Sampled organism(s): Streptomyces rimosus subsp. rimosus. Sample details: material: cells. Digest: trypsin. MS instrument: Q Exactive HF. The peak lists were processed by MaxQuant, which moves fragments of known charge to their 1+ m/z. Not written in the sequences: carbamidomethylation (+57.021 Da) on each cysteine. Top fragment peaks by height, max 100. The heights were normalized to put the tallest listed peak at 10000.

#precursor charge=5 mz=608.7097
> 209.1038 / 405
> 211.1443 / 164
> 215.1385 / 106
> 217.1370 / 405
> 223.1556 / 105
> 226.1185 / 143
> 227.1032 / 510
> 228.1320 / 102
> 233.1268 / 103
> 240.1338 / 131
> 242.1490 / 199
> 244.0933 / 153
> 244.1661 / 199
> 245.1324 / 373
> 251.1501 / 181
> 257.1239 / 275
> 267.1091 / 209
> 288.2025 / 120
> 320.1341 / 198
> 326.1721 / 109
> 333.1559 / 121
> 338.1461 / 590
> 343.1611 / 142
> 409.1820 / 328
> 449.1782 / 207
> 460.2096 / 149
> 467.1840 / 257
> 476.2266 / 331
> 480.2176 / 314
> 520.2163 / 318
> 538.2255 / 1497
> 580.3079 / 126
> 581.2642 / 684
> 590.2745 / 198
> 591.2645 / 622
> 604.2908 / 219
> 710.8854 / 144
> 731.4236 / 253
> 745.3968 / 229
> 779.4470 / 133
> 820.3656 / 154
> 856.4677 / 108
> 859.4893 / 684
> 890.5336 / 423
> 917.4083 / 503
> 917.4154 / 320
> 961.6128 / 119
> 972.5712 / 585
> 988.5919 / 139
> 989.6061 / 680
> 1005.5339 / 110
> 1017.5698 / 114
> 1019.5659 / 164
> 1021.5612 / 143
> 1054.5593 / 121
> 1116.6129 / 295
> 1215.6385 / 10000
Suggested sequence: AAVDQVTAHFGALHGVVHAAGLPSEQWDR (confidence 60%)
Precursor neutral mass: 3038.512 Da
Fragment matches: 917.4083 -> y7, 476.2266 -> y3, 604.2908 -> y4, 242.1490 -> b3, 820.3656 -> y6, 1005.5339 -> b21^2